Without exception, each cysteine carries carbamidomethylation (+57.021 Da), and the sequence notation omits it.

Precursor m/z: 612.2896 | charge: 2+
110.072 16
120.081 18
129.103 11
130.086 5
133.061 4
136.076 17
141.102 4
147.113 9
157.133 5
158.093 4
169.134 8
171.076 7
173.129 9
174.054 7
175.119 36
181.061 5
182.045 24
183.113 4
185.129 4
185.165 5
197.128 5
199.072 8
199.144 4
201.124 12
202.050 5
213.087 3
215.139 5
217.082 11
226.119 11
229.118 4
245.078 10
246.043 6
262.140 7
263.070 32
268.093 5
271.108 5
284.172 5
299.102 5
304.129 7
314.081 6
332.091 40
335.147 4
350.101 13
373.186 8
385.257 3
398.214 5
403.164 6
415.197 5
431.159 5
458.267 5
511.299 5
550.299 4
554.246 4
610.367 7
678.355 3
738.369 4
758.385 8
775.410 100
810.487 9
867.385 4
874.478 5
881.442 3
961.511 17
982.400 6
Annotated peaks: y1 at 175.12, y4 at 550.30, y5 at 678.36, y6 at 775.41, y7 at 874.48, y8 at 961.51, b2 at 263.07, b3 at 350.10, y1-NH3 at 158.09, y6-NH3 at 758.39, b2-CH4SO at 199.07, b3-H2O at 332.09, b4-H2O at 431.16, int. VP-CO at 169.13, int. VP at 197.13, int. ID-CO at 201.12, int. PQ at 226.12, int. ID at 229.12, int. PQF at 373.19, imm F at 120.08
Call: DM[Oxidation]SVPQFIDR
Probability: 0.99
Alternative assignments: none
Mods: oxidation on M2
Molecular formula: C52H82N14O18S
Monoisotopic mass: 1222.5652 Da
Precursor error: -0.5 ppm
Share of listed intensity explained: 54%
Bonds covered: 6 of 9
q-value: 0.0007
Precursor neutral mass: 1222.565 Da

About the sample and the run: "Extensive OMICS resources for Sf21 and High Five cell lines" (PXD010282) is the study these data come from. The study's record names Spodoptera frugiperda and Trichoplusia ni. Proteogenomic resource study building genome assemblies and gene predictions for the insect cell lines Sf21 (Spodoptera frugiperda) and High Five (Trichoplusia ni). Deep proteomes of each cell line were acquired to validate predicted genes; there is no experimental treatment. The sample: strain: Sf21; material: cells; extract: tryptic peptides, high pH reversed-phase prefractionated; method: MaxQuant Andromeda peak list, HCD FTMS. Peptides were generated by digestion with trypsin. The software merged each recognised isotope cluster into one peak at charge 1.